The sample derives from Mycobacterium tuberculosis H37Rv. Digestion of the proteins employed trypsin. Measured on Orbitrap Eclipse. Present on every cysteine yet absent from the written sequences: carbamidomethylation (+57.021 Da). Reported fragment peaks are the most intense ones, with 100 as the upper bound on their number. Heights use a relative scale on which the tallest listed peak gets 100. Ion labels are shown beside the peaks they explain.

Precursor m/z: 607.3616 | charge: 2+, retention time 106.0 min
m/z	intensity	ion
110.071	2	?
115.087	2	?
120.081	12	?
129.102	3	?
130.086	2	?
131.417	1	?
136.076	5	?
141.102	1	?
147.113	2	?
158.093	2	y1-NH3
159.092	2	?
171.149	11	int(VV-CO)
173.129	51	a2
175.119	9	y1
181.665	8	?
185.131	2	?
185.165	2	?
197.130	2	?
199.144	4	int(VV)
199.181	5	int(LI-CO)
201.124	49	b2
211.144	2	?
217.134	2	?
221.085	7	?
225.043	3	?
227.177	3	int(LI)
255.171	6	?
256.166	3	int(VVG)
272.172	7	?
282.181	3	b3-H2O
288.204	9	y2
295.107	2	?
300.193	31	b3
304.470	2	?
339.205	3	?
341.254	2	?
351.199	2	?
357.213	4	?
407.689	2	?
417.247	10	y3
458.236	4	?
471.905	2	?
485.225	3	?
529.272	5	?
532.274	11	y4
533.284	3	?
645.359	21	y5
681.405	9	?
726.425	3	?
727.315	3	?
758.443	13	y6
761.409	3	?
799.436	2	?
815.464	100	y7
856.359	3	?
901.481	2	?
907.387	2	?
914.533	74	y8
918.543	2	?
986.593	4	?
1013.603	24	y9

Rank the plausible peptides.
#1 SLVVGLIDELR (prob. 0.99)

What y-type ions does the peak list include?
y1, y2, y3, y4, y5, y6, y7, y8 and y9.

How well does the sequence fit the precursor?
Calculated m/z 607.3612 implies an error of +0.7 ppm.

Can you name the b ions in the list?
b2 and b3.

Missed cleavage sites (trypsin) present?
It has none.